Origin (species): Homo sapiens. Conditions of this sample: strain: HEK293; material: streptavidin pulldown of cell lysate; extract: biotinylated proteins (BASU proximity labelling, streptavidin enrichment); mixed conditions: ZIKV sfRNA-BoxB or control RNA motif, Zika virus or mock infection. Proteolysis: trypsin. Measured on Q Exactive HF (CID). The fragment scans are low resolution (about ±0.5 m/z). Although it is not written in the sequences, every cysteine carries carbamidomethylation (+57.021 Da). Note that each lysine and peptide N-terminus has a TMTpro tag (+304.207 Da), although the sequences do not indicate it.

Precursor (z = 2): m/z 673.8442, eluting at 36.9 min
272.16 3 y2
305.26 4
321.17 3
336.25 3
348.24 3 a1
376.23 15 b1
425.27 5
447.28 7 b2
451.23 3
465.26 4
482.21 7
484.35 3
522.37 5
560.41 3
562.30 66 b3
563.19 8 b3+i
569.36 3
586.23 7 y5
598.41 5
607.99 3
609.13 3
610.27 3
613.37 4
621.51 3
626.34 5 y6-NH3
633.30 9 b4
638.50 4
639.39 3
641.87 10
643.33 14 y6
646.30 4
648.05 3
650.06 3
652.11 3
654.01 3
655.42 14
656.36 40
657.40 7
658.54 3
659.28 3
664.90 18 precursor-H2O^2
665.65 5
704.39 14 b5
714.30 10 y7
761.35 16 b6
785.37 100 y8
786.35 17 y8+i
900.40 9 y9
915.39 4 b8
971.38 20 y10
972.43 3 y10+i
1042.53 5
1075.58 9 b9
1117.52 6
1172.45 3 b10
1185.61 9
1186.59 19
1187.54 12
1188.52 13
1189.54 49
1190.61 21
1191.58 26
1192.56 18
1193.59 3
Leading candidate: AADAAGPGCPR, near certain
Calculated mass: 1345.6733 Da
Precursor error: +0.4 ppm
Matched intensity: 51%
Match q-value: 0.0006
Protein match: E3 ubiquitin-protein ligase RNF169 (RNF169, Q8NCN4)
Protein positions: 95-105
Organism: Homo sapiens
Stretches of unproven order: P7-G8